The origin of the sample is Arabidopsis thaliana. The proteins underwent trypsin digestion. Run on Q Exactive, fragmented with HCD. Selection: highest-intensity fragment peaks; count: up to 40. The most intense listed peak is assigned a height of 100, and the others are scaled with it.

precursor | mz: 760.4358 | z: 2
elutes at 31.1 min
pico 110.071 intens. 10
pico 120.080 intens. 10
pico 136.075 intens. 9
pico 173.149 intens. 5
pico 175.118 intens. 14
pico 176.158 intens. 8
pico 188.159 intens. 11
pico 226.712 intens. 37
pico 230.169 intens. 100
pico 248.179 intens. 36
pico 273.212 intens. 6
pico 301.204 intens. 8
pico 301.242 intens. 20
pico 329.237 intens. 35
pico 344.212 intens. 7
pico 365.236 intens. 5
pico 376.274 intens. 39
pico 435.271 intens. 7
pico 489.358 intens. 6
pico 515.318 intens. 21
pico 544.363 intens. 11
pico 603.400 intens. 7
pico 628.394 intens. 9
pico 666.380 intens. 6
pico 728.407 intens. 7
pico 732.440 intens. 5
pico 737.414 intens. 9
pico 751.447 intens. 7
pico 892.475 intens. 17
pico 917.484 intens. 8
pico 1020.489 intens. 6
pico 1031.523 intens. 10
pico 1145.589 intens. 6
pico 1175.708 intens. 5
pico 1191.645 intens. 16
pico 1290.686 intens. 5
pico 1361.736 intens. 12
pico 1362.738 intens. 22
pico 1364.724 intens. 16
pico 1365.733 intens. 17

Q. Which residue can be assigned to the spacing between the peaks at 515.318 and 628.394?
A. Observed 113.076, residue mass 113.084, matched to leucine or isoleucine (L/I).

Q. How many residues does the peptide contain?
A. The peptide is 8 residues long.

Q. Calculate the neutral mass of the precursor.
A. 1518.857 Da, from (m/z − 1.00728) × 2.

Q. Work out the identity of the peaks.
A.
- y1, 376.27
- y2, 489.36
- y3, 603.40
- y4, 732.44
- y5, 892.48
- y7, 1191.65
- b1, 329.24
- b2, 515.32
- b3, 628.39
- b5, 917.48
- b6, 1031.52
- a1, 301.24
- parent-H2O 2+, 751.45
- cleaved tag, 230.17

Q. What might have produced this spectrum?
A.
1. (tmt)-VWIC(cam)ENIK(tmt) (prob. 99%)

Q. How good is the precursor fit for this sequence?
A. m/z (calc) = 760.4390; error = -4.2 ppm.